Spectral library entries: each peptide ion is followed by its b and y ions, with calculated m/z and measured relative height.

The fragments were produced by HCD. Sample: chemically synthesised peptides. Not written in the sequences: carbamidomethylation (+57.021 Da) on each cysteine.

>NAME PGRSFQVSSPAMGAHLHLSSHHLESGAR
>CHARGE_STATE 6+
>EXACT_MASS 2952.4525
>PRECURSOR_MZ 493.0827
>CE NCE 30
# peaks
'155.081' '10' [b2]
'175.119' '19' [y1]
'337.174' '29' [b6++]
'385.201' '41' [y7++]
'386.709' '16' [b7++]
'390.210' '15' [y4]
'398.539' '3' [y11+++]
'430.225' '32' [b8++]
'444.225' '5' [y12+++]
'453.731' '11' [y8++]
'473.741' '77' [b9++]
'481.920' '5' [y13+++]
'497.247' '10' [y9++]
'519.252' '30' [y5]
'522.267' '11' [b10++]
'527.606' '20' [y14+++]
'540.763' '13' [y10++]
'545.283' '10' [b5]
'551.285' '13' [y15+++]
'557.786' '21' [b11++]
'570.292' '100' [y16+++]
'597.305' '23' [y11++]
'613.973' '94' [y17+++]
'632.336' '39' [y6]
'637.652' '23' [y18+++]
'654.332' '7' [b19+++]
'665.834' '27' [y12++]
'670.003' '10' [y19+++]
'673.342' '19' [b6]
'683.343' '8' [b20+++]
'722.376' '20' [y13++]
'769.395' '14' [y7]
'772.410' '7' [b7]
'946.474' '6' [b9]

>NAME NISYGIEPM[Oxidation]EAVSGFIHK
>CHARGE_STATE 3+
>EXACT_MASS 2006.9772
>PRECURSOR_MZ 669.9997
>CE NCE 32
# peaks
'147.113' '9' [y1]
'228.134' '52' [b2]
'284.172' '26' [y2]
'315.166' '11' [b3]
'397.256' '6' [y3]
'535.251' '2' [b5]
'544.324' '1' [y4]
'567.784' '4' [y10++]
'601.346' '12' [y5]
'616.311' '100' [y11++]
'648.335' '2' [b6]
'680.832' '2' [y12++]
'688.378' '39' [y6]
'765.885' '5' [y14++]
'777.378' '3' [b7]
'787.446' '25' [y7]
'847.416' '4' [y15++]
'858.483' '17' [y8]
'890.932' '5' [y16++]
'987.526' '14' [y9]
'1134.561' '4' [y10]
'1231.614' '51' [y11]
'1360.657' '10' [y12]
'1530.762' '2' [y14]

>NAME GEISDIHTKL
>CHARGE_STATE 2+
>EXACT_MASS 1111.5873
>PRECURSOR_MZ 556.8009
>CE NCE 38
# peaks
'132.102' '5' [y1]
'187.071' '100' [b2]
'260.197' '26' [y2]
'300.155' '9' [b3]
'306.197' '4' [y5++]
'361.245' '29' [y3]
'363.711' '2' [y6++]
'387.187' '3' [b4]
'407.227' '8' [y7++]
'463.769' '3' [y8++]
'498.303' '55' [y4]
'502.214' '4' [b5]
'611.388' '29' [y5]
'726.414' '14' [y6]
'752.357' '2' [b7]
'813.446' '59' [y7]
'926.531' '11' [y8]
'981.500' '1' [b9]

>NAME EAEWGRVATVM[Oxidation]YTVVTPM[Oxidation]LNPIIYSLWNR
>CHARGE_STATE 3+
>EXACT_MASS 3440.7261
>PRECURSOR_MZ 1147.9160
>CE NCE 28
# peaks
'175.119' '25' [y1]
'289.162' '8' [y2]
'330.130' '6' [b3]
'475.241' '19' [y3]
'550.280' '7' [b10++]
'581.324' '6' [y9++]
'588.325' '7' [y4]
'623.798' '29' [b11++]
'675.357' '27' [y5]
'705.330' '7' [b12++]
'729.331' '12' [b6]
'755.853' '18' [b13++]
'805.388' '8' [b14++]
'816.932' '42' [y13++]
'828.400' '13' [b7]
'838.421' '51' [y6]
'867.456' '9' [y14++]
'899.437' '31' [b8]
'905.446' '7' [b16++]
'951.505' '37' [y7]
'1000.485' '18' [b9]
'1064.589' '10' [y8]
'1099.553' '49' [b10]
'1161.641' '100' [y9]
'1246.589' '25' [b11]
'1275.684' '37' [y10]
'1388.769' '17' [y11]
'1409.652' '8' [b12]
'1510.699' '6' [b13]
'1609.768' '15' [b14]
'1632.857' '52' [y13]
'1708.836' '12' [b15]
'1733.904' '12' [y14]
'1809.884' '19' [b16]
'1832.973' '8' [y15]

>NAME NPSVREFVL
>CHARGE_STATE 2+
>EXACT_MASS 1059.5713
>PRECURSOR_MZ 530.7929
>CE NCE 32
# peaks
'132.102' '82' [y1]
'212.103' '18' [b2]
'231.170' '31' [y2]
'299.135' '7' [b3]
'415.711' '15' [b7++]
'473.771' '59' [y8++]
'663.382' '23' [y5]
'683.347' '15' [b6]
'762.451' '55' [y6]
'830.416' '52' [b7]
'849.483' '100' [y7]
'929.484' '32' [b8]
'946.536' '21' [y8]

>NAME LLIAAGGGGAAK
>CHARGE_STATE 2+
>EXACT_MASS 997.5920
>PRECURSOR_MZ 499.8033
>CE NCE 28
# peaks
'147.113' '7' [y1]
'227.175' '82' [b2]
'340.259' '25' [b3]
'386.719' '24' [y10++]
'411.297' '13' [b4]
'443.261' '2' [y11++]
'460.251' '6' [y6]
'482.334' '4' [b5]
'517.273' '46' [y7]
'588.310' '67' [y8]
'659.347' '100' [y9]
'772.431' '87' [y10]
'885.515' '6' [y11]

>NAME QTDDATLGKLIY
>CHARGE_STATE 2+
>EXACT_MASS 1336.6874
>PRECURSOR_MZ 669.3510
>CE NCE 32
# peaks
'182.081' '100' [y1]
'230.114' '39' [b2]
'295.165' '60' [y2]
'345.140' '7' [b3]
'353.729' '1' [y6++]
'408.249' '5' [y3]
'460.167' '10' [b4]
'465.730' '6' [b9++]
'522.272' '18' [b10++]
'531.205' '11' [b5]
'536.344' '15' [y4]
'578.814' '5' [b11++]
'593.366' '54' [y5]
'632.252' '10' [b6]
'706.450' '24' [y6]
'745.336' '7' [b7]
'802.358' '14' [b8]
'807.497' '23' [y7]
'878.535' '10' [y8]
'930.453' '12' [b9]
'993.562' '8' [y9]
'1043.537' '26' [b10]
'1108.589' '17' [y10]
'1156.621' '6' [b11]
'1209.636' '6' [y11]

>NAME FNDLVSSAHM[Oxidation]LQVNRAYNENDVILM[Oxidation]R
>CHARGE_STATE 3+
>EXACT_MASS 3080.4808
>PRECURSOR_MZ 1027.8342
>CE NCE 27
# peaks
'175.119' '16' [y1]
'262.119' '16' [b2]
'377.146' '91' [b3]
'490.230' '41' [b4]
'589.298' '21' [b5]
'647.391' '12' [y5]
'861.933' '14' [y14++]
'925.963' '12' [y15++]
'971.458' '24' [b9]
'982.505' '13' [y16++]
'1056.022' '23' [y17++]
'1124.552' '41' [y18++]
'1160.070' '32' [y19++]
'1160.542' '28' [b20++]
'1203.586' '27' [y20++]
'1218.056' '17' [b21++]
'1247.102' '100' [y21++]
'1296.636' '35' [y22++]

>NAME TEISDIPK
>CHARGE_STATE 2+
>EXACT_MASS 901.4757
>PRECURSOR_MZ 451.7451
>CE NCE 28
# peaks
'147.113' '28' [y1]
'231.098' '71' [b2]
'244.166' '64' [y2]
'336.700' '12' [y6++]
'357.250' '9' [y3]
'559.309' '44' [y5]
'672.393' '100' [y6]
'801.435' '11' [y7]

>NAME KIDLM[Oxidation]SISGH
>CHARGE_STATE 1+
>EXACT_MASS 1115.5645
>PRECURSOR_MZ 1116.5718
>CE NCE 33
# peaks
'156.077' '100' [y1]
'213.098' '11' [y2]
'300.130' '24' [y3]
'357.213' '8' [b3]
'500.246' '33' [y5]
'647.282' '12' [y6]
'704.365' '10' [b6]
'817.449' '11' [b7]
'875.393' '12' [y8]
'961.502' '12' [b9]

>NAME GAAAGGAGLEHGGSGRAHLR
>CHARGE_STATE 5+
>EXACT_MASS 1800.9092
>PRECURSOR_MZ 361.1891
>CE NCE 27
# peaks
'129.066' '25' [b2]
'175.119' '17' [y1]
'200.103' '19' [b3]
'349.857' '52' [y10+++]
'385.183' '9' [b6]
'392.871' '19' [y11+++]
'427.241' '6' [y8++]
'430.566' '15' [y12+++]
'449.573' '100' [y13+++]
'455.752' '87' [y9++]
'473.252' '27' [y14+++]
'492.259' '22' [y15+++]
'511.266' '27' [y16+++]
'524.281' '87' [y10++]
'588.803' '63' [y11++]
'645.345' '10' [y12++]
'673.855' '24' [y13++]

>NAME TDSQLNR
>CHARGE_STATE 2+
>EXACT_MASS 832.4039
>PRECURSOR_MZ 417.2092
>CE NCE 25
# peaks
'175.119' '6' [y1]
'217.082' '43' [b2]
'265.656' '1' [y4++]
'289.162' '15' [y2]
'304.114' '4' [b3]
'309.172' '5' [y5++]
'366.685' '1' [y6++]
'402.246' '34' [y3]
'432.173' '2' [b4]
'530.305' '18' [y4]
'545.257' '1' [b5]
'617.337' '100' [y5]
'732.363' '22' [y6]